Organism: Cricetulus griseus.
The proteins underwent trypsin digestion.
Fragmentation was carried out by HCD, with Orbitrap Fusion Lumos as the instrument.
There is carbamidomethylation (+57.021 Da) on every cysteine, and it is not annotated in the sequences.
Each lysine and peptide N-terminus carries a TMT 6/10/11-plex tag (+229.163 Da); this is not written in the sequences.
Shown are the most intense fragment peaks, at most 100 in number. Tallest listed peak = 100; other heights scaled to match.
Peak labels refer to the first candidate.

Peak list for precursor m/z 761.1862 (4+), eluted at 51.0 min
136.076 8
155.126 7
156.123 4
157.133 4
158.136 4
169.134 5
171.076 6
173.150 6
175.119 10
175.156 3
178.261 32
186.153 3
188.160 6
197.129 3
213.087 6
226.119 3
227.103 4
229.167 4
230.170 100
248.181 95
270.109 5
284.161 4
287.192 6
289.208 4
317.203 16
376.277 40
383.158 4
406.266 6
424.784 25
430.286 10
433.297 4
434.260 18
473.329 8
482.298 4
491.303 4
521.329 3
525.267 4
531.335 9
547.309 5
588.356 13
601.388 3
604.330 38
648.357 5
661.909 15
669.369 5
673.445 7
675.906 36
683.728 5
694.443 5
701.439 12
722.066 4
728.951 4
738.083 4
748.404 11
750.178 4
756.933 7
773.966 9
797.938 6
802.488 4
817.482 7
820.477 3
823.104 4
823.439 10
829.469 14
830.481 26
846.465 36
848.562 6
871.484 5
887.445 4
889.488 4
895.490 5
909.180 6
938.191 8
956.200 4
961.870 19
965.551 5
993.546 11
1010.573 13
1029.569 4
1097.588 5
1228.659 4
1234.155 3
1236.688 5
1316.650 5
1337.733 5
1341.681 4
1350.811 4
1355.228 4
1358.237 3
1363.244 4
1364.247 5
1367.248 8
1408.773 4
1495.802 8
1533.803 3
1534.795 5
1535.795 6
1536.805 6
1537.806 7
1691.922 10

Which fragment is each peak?
immonium Y = 136.076, intact tag = 230.170, int PVS = 284.161, a1 = 289.208, b1 = 317.203, y1 = 376.277, y3++ = 424.784, b2 = 430.286, y4++ = 482.298, y2 = 491.303, b3 = 531.335, b4 = 588.356, y8++ = 669.369, a5 = 673.445, b8++ = 675.906, y13+++ = 683.728, b5 = 701.439, y14+++ = 738.083, y10++ = 748.404, precursor-NH3++++ = 756.933, b10++ = 773.966, y11++ = 797.938, a6 = 802.488, b11++ = 817.482, b6 = 830.481, y12++ = 846.465, y3 = 848.562, y18+++ = 871.484, b19+++ = 889.488, y19+++ = 909.180, a7 = 965.551, b7 = 993.546, b17++ = 1097.588, y7 = 1236.688, y8 = 1337.733, b8 = 1350.811, y9 = 1408.773, y10 = 1495.802, y12 = 1691.922

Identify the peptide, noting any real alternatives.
{"SLTGIEYKPVSATGSEDKDK": "secure"}

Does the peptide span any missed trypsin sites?
The count is 1, after K18.

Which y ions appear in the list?
y1, y2, y3, y4, y7, y8, y9, y10, y11, y12, y13, y14, y18 and y19.

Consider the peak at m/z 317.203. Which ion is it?
m/z 317.203, ion b1, the first residue (S), charge 1+.